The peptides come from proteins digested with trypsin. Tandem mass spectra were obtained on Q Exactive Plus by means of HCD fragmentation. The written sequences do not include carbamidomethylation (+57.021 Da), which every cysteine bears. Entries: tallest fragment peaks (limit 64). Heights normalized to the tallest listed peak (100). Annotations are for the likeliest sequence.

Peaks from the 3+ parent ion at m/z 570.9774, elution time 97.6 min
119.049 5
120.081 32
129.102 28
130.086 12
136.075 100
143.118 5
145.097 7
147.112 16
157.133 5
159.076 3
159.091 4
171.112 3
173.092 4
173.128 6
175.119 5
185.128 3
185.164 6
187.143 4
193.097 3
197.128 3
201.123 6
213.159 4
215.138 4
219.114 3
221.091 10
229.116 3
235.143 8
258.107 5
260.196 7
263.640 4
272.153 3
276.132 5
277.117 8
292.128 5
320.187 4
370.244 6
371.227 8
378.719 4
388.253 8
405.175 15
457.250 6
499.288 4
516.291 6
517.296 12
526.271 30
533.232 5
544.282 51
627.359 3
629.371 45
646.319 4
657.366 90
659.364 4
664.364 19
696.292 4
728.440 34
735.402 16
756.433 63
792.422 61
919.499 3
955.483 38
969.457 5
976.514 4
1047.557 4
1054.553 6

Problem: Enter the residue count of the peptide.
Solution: It contains 16 residues.

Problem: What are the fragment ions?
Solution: 136.075 -> immonium Y; 657.366 -> b7; 756.433 -> b8; 792.422 -> y7; 544.282 -> b6; 629.371 -> a7; 955.483 -> y8; 728.440 -> a8; 120.081 -> immonium F; 526.271 -> b6-H2O; 129.102 -> y1-H2O; 664.364 -> y5; 147.112 -> y1; 735.402 -> y6; 405.175 -> internal FEQ; 517.296 -> y4; 130.086 -> y1-NH3; 221.091 -> internal YG; 371.227 -> y3-NH3; 277.117 -> internal FE; 388.253 -> y3; 145.097 -> internal TA-CO; 260.196 -> y2; 201.123 -> internal SI; 457.250 -> b5; 370.244 -> y3-H2O; 1054.553 -> y9; 173.128 -> internal SI-CO; 185.164 -> internal IV-CO; 516.291 -> a6; 292.128 -> internal YGA; 258.107 -> internal EQ; 276.132 -> internal GAF; 499.288 -> y4-H2O; 173.092 -> internal TA; 263.640 -> b6-H2O^2+; 1047.557 -> b11; 976.514 -> b10; 213.159 -> internal IV; 378.719 -> b8^2+; 159.076 -> internal GT; 193.097 -> internal YG-CO; 219.114 -> internal AF; 919.499 -> b9

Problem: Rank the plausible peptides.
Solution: RGTAASIVYGAFEQIK - 99%

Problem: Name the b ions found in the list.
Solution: b5, b6, b7, b8, b9, b10 and b11.

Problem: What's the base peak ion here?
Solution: It is immonium Y at m/z 136.075: the immonium ion of tyrosine.

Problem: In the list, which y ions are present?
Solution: y1, y2, y3, y4, y5, y6, y7, y8 and y9.